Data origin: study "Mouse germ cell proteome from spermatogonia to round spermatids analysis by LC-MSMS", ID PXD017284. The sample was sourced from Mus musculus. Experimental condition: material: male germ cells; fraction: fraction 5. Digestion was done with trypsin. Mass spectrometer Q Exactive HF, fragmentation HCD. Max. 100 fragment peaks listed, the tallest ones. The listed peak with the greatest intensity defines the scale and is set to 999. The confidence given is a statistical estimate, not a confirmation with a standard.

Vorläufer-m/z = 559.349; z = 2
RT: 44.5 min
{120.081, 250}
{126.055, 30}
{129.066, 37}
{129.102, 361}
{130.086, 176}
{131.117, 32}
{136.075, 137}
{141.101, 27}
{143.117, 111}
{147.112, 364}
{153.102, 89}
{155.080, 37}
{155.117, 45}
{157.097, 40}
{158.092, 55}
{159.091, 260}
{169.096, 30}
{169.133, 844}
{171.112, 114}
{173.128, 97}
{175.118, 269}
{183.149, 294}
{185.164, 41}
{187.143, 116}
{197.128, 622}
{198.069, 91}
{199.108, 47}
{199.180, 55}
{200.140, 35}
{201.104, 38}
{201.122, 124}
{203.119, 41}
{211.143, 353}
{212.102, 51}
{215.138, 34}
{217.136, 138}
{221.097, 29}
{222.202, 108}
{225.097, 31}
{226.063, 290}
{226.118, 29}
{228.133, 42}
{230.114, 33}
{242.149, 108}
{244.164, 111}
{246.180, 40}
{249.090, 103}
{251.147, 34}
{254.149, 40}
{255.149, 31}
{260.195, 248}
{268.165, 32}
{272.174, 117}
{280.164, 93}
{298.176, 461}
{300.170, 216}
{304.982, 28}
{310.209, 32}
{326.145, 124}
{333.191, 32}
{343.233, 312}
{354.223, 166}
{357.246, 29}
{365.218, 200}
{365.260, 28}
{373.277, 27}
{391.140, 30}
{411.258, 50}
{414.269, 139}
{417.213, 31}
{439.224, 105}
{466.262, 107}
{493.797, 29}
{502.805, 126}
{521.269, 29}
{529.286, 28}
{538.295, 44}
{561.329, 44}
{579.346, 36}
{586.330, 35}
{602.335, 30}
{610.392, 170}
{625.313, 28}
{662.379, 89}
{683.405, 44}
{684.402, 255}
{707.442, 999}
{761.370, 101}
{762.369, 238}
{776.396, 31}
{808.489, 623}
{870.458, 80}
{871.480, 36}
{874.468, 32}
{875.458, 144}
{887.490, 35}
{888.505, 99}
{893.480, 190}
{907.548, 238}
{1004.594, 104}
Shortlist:
  IPVTPPVAPVK (confident, 99%)
Modifications: none
Elemental formula: C54H92N12O13
Bond coverage: 9 of 10
Observed mass: 1116.683 Da
Fragment matches:
147.112 y1
246.180 y2
343.233 y3
414.269 y4
610.392 y6
707.442 y7
354.223 y7^2
808.489 y8
907.548 y9
1004.594 y10
502.805 y10^2
211.143 b2
310.209 b3
411.258 b4
129.102 y1-H2O
130.086 y1-NH3
493.797 y10-H2O^2
183.149 a2
268.165 internal-PVA
280.164 internal-PVT-H2O
298.176 internal-PVT
365.218 internal-PPVA